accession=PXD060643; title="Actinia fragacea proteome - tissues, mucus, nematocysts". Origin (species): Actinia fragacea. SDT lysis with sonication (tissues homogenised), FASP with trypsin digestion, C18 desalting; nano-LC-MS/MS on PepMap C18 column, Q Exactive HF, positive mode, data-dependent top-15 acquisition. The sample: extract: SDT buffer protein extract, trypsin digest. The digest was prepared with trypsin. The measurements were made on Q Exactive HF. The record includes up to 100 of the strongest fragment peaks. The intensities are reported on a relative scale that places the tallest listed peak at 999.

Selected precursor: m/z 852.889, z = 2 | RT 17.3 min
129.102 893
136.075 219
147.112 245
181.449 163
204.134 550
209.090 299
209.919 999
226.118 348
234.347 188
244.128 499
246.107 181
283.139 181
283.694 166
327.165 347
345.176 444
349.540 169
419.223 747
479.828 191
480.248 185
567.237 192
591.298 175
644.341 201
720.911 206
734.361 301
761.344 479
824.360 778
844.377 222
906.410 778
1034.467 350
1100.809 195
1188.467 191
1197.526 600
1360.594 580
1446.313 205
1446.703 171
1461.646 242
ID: DKTYYQGDSEVSQGK (confidence 0.99)
Mods: none | Cleavages seen: 9 of 14 | Protein: GRIP and coiled-coil domain-containing protein 2-like (LOC116301995, A0A6P8IJG5) | Order not shown by the fragments: D1-K2, G7-D8, S9-V11, S12-Q13
Interpreted peaks:
129.102 y1-H2O+
136.075 immonium Y
147.112 y1+
204.134 y2+
226.118 b2-H2O+
244.128 b2+
327.165 b3-H2O+
345.176 b3+
419.223 y4+
734.361 y7+
844.377 precursor-NH3++
906.410 y9+
1034.467 y10+
1197.526 y11+
1360.594 y12+
1461.646 y13+